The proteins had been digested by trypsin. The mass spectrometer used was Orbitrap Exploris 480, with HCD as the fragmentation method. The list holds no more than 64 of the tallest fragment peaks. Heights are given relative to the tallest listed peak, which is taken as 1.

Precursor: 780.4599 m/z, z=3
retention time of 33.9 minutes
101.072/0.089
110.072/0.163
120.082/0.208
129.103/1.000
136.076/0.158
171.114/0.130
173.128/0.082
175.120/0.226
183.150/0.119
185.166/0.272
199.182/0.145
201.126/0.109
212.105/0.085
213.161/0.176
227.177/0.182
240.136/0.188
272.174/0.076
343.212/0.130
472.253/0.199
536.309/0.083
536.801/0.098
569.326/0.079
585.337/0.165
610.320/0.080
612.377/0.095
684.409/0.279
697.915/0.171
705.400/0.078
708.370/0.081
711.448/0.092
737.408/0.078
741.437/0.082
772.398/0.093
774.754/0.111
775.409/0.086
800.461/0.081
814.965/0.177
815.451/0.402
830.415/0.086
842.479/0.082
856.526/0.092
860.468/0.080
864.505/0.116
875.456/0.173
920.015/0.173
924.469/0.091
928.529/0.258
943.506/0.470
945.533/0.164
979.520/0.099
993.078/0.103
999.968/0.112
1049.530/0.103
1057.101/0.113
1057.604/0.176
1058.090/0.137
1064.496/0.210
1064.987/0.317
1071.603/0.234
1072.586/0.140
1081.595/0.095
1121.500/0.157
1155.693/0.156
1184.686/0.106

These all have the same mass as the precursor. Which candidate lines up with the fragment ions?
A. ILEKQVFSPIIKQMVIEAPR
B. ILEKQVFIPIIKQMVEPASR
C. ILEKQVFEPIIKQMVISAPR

Best fit: A
A count of matched b and y ions gives 22 for A, 9 for B and 11 for C.

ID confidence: 0.99
Peak labels: 175.120 y1, 272.174 y2, 343.212 y3, 472.253 y4, 585.337 y5, 684.409 y6, 815.451 y7, 943.506 y8, 1071.603 y9, 536.309 y9^2, 1184.686 y10, 697.915 y12^2, 741.437 y13^2, 814.965 y14^2, 864.505 y15^2, 928.529 y16^2, 1057.101 y18^2, 227.177 b2, 612.377 b5, 711.448 b6, 945.533 b8, 1155.693 b10, 920.015 y16-NH3^2, 199.182 a2, 185.166 VI-CO internal, 213.161 VI internal, 101.072 Q immonium, 120.082 F immonium, 1057.604 y18^2+i